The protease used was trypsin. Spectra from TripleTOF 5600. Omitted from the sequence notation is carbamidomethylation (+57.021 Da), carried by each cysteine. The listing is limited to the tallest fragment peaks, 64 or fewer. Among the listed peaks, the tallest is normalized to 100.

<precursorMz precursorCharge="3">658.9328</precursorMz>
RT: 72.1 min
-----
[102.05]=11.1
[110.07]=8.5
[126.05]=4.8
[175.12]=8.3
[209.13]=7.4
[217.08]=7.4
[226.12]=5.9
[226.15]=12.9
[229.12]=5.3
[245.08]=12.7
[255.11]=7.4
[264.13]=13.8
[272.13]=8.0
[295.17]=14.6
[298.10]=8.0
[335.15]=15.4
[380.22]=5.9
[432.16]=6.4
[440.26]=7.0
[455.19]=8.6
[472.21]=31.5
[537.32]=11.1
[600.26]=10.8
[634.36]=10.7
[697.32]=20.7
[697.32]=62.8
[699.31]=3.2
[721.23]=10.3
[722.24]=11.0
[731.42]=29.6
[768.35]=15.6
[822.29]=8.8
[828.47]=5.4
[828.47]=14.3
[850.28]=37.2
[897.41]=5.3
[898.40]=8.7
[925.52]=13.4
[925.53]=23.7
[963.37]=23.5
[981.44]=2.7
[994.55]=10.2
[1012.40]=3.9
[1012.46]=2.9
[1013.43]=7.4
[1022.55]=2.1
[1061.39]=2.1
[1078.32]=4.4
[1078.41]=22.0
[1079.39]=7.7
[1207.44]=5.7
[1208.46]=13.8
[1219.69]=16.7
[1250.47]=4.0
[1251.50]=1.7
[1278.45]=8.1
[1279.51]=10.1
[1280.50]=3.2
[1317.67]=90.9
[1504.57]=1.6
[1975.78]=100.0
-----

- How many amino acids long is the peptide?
  Its length is 15 residues.

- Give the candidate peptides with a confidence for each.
  DRCCQ[+0.9840]ELDEAPQHCR (prob. 99%)

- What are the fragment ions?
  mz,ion
697.32,y5
850.28,b6
472.21,y3
963.37,b7
1078.41,b8
768.35,y6
335.15,y2
102.05,imm E
600.26,y4
721.23,b5
822.29,a6
455.19,y3-NH3
110.07,imm H
175.12,y1
1278.45,b10
272.13,b2
432.16,b3
1207.44,b9
897.41,y7

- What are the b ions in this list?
  b2, b3, b5, b6, b7, b8, b9 and b10.

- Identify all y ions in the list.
  y1, y2, y3, y4, y5, y6 and y7.

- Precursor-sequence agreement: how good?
  From the calculated m/z, 658.9332, an error of -0.6 ppm follows.